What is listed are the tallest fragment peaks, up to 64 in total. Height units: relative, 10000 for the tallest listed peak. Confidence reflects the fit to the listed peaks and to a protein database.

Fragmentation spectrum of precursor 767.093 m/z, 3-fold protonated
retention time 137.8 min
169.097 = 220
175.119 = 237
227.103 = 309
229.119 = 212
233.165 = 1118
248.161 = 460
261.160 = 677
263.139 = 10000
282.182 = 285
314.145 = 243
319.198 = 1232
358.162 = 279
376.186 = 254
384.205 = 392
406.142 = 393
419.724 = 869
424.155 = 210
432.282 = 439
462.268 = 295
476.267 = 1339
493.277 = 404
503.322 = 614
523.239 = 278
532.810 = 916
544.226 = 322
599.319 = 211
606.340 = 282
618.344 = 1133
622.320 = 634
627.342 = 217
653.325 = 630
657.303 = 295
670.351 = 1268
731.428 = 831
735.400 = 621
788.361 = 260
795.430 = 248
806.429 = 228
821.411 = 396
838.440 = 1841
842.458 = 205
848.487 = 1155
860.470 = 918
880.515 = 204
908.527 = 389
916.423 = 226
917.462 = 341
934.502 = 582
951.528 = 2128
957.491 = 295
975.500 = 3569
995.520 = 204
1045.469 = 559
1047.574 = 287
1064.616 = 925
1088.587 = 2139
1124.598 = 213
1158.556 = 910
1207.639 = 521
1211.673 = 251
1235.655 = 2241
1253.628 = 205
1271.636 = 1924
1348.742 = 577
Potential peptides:
* [Carbamyl]-LAKENAPAIIFIDEIDAIATK: 0.99
Monoisotopic mass: 2298.2471 Da; Share of listed intensity explained: 58%; Cleavages seen: 15 of 20; Protein: 26S proteasome regulatory subunit 6B (PSMC4, P43686); Location: 253-273; Protein's organism: Homo sapiens; Residues the ladder does not order: L1-N5, T20-K21
Peak identities: y2 = 248.161, y3 = 319.198, y4 = 432.282, y5 = 503.322, y6 = 618.344, y7 = 731.428, y8 = 860.470, y9 = 975.500, y10 = 1088.587, y11 = 1235.655, y12 = 1348.742, b5 = 599.319, b6 = 670.351, b7++ = 384.205, b8 = 838.440, b8++ = 419.724, b9 = 951.528, b9++ = 476.267, b10 = 1064.616, b10++ = 532.810, b11 = 1211.673, b11++ = 606.340, b17++ = 934.502, y8-H2O = 842.458, y9-H2O = 957.491, b6-NH3 = 653.325, b8-NH3 = 821.411, b10-NH3 = 1047.574, int. AP = 169.097, int. ID = 229.119, int. IF-CO = 233.165, int. IF = 261.160, int. PAI = 282.182, int. IDE = 358.162, int. FID = 376.186

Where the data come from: The sample was obtained from Homo sapiens. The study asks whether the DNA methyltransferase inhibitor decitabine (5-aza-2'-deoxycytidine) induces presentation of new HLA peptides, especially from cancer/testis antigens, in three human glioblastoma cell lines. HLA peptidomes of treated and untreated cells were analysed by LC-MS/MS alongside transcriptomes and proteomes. Conditions of this sample: material: glioblastoma cell line cells. Which fragmentation method? HCD.